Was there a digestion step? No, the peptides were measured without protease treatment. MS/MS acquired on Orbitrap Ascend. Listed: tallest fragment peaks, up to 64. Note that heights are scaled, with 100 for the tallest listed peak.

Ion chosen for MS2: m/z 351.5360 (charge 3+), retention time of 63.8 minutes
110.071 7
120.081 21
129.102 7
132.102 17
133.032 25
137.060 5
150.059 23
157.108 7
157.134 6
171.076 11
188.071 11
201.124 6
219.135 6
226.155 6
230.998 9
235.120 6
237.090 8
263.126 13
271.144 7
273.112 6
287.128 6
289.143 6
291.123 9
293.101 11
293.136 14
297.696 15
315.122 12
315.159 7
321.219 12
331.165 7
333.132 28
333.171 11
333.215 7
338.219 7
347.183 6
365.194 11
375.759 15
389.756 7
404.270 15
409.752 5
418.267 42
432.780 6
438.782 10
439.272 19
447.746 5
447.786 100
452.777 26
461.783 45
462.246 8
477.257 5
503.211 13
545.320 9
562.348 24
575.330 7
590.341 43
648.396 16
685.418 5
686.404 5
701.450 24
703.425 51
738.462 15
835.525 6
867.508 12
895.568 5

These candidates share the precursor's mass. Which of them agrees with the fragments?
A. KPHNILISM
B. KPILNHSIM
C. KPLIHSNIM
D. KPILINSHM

KPHNILISM, option A.

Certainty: confident
Fragment assignments: 150.059 y1 | 237.090 y2 | 226.155 b2 | 477.257 b4 | 590.341 b5 | 703.425 b6 | 685.418 b6-H2O | 686.404 b6-NH3 | 562.348 a5 | 110.071 imm(H)